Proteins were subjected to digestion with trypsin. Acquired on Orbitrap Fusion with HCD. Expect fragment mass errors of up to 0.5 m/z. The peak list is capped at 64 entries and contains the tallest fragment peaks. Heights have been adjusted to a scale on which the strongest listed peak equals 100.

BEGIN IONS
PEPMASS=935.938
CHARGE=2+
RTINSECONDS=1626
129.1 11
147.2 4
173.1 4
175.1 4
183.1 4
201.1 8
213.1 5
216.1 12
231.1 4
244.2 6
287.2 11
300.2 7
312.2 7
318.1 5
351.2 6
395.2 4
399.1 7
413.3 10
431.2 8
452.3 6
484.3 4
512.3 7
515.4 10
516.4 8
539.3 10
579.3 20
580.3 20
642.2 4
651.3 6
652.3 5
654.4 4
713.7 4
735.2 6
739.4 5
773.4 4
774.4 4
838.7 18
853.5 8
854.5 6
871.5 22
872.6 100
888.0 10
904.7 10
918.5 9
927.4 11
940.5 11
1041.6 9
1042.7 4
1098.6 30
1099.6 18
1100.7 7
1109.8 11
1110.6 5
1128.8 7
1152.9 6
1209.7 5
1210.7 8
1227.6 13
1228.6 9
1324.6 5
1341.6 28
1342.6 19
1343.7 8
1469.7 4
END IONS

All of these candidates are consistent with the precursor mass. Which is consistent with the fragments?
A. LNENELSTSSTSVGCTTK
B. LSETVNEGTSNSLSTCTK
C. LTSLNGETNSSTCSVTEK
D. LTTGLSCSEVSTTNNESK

Best fit: B
Matching b and y ions: 4 for A, 15 for B, 3 for C and 1 for D.

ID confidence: 0.99
Fragment assignments: y1-H2O at 129.1, y1 at 147.2, a2 at 173.1, b2-H2O at 183.1, b2 at 201.1, y2-NH3 at 231.1, b3-H2O at 312.2, y3 at 351.2, b4-H2O at 413.3, b4 at 431.2, y4 at 452.3, b5-H2O at 512.3, y5 at 539.3, y6 at 652.3, y7 at 739.4, b7 at 773.4, y8 at 853.5, y9 at 940.5, y10 at 1041.6, y10 13C at 1042.7, y11 at 1098.6, y11 13C at 1099.6, y12-H2O at 1209.7, y12 at 1227.6, y12 13C at 1228.6, y13-NH3 at 1324.6, y13 at 1341.6, y13 13C at 1342.6